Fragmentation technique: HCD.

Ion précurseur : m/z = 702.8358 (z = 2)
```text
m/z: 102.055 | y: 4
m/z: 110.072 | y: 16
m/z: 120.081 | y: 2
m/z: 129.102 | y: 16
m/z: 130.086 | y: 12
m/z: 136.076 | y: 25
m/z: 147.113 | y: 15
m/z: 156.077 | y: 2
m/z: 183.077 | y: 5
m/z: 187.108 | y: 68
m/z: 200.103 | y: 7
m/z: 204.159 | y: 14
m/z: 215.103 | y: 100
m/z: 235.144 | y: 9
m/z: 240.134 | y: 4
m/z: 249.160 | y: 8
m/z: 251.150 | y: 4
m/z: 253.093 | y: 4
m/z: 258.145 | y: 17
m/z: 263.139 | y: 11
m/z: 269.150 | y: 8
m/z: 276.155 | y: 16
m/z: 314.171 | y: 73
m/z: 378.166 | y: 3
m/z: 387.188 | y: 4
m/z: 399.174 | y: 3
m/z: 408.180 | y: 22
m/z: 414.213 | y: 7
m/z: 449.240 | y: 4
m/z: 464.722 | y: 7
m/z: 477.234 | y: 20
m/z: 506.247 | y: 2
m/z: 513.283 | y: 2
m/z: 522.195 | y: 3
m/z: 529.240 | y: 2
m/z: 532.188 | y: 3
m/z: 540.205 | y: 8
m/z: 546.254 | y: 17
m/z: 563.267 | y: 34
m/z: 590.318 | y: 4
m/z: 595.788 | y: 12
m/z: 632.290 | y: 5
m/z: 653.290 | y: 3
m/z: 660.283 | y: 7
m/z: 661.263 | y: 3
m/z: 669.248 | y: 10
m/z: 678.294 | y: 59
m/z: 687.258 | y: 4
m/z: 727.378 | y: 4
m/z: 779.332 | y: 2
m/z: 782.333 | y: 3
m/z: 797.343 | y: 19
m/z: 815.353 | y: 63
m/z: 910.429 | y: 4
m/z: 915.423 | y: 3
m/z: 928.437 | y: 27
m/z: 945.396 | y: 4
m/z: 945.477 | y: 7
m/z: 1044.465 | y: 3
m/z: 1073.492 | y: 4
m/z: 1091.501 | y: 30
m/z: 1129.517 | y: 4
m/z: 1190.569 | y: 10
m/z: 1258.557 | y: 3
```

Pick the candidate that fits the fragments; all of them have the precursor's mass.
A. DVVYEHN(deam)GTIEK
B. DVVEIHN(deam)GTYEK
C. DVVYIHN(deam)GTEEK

It's C: DVVYIHN(deam)GTEEK. Count the b and y ions that match: 13 for A, 10 for B and 20 for C.

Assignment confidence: near certain
Assignments: 102.055 = imm(E); 110.072 = imm(H); 129.102 = y1-H2O; 130.086 = y1-NH3; 136.076 = imm(Y); 147.113 = y1; 187.108 = a2; 215.103 = b2; 235.144 = internal VY-CO; 251.150 = internal IH; 253.093 = internal HN(deam); 258.145 = y2-H2O; 263.139 = internal VY; 276.155 = y2; 314.171 = b3; 387.188 = y3-H2O; 399.174 = y7-H2O 2+; 408.180 = y7 2+; 414.213 = internal YIH; 449.240 = a4; 464.722 = y8 2+; 477.234 = b4; 506.247 = y4; 513.283 = internal VYIH; 529.240 = internal YIHN(deam); 546.254 = y9 2+; 563.267 = y5; 590.318 = b5; 595.788 = y10 2+; 660.283 = y6-H2O; 661.263 = y6-NH3; 678.294 = y6; 727.378 = b6; 797.343 = y7-H2O; 815.353 = y7; 910.429 = y8-H2O; 928.437 = y8; 1073.492 = y9-H2O; 1091.501 = y9; 1129.517 = b10; 1190.569 = y10; 1258.557 = b11